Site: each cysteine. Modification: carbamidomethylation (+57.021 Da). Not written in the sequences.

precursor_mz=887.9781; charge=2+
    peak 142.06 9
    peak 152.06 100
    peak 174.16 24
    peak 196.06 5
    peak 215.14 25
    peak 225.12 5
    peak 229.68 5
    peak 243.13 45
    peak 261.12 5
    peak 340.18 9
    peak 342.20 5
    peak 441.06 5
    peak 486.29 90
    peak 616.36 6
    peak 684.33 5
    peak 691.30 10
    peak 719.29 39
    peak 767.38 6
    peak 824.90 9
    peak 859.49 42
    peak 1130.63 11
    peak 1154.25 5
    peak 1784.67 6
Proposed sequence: ELVSSEGTIPYIPLEK (90%)
Molecular formula: C81H131N17O27
Calculated monoisotopic mass: 1773.9400 Da
Matched intensity: 52%
Cleavages seen: 5 of 15
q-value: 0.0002
Protein: Laminin-like protein epi-1 (epi-1, Q21313)
Location: 1137-1152
Precursor neutral mass: 1773.942 Da
Residues whose order the peaks leave open: E1-L2, S4-E6, G7-I9, P10-I12, P13-K16
Identified fragments: y4 at 486.29, y7 at 859.49, y10 at 1130.63, b2 at 243.13, b3 at 342.20, b2-H2O at 225.12, b7-H2O at 684.33, a2 at 215.14, internal PY at 261.12, internal PLE at 340.18

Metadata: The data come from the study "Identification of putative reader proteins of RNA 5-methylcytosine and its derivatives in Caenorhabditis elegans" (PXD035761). Sample origin: Caenorhabditis elegans. Recorded for this sample: material: whole worm lysate, RNA bait pulldown; time: gravid adult; medium: NGM plates with E. coli HB101. The digest was prepared with trypsin. Spectrometer: Q Exactive. Processing: isotope clusters collapsed and converted to charge 1; other peaks left as measured.